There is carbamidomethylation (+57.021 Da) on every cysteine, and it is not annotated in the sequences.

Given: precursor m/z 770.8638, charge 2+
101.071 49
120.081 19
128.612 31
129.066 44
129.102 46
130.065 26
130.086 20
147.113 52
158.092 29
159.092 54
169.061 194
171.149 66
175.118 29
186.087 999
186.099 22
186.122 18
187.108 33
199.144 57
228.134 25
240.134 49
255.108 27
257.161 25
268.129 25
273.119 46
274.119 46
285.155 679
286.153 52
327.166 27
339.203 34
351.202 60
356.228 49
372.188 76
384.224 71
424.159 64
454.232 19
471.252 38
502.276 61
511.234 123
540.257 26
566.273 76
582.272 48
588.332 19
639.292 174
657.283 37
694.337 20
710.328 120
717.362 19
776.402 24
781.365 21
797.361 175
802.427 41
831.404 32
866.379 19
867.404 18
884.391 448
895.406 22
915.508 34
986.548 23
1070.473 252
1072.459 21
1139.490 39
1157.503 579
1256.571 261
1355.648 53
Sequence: GQVVSWSSAGACGFK [99%]
PTMs: only the fixed ones; Formula: C67H101N19O21S; Monoisotopic mass: 1539.7140 Da; Explained intensity: 84%; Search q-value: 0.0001; Protein match: Small ribosomal subunit protein uS11c (rps11, P06364); Order not shown by the fragments: G1-Q2, G13-F14
Labelled peaks: 101.071 (imm(Q)) | 120.081 (imm(F)) | 129.066 (internal AG) | 129.102 (y1-H2O) | 130.086 (y1-NH3) | 147.113 (y1) | 158.092 (a2) | 159.092 (imm(W)) | 169.061 (b2-NH3) | 171.149 (internal VV-CO) | 186.087 (b2) | 187.108 (internal VS) | 199.144 (internal VV) | 228.134 (internal QV) | 257.161 (a3) | 268.129 (b3-NH3) | 274.119 (internal SW) | 285.155 (b3) | 351.202 (y3) | 356.228 (a4) | 384.224 (b4) | 454.232 (b5-NH3) | 471.252 (b5) | 511.234 (y4) | 582.272 (y5) | 639.292 (y6) | 710.328 (y7) | 797.361 (y8) | 831.404 (b8) | 866.379 (y9-H2O) | 884.391 (y9) | 1070.473 (y10) | 1139.490 (y11-H2O) | 1157.503 (y11) | 1256.571 (y12) | 1355.648 (y13)

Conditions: In terms of species, the sample is from Marchantia polymorpha. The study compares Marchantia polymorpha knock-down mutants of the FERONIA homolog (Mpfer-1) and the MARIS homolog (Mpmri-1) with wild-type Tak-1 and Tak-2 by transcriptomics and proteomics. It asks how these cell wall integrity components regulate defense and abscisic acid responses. Recorded for this sample: run type: fraction series; material: thallus with rhizoids; pooled conditions: Tak-1, Tak-2, Mpfer-1, Mpmri-1; extract: strong cation exchange fractionation; fraction: SCX fraction 7. Digestion of the proteins employed trypsin. Fragmentation by HCD; spectra measured on Q Exactive Plus.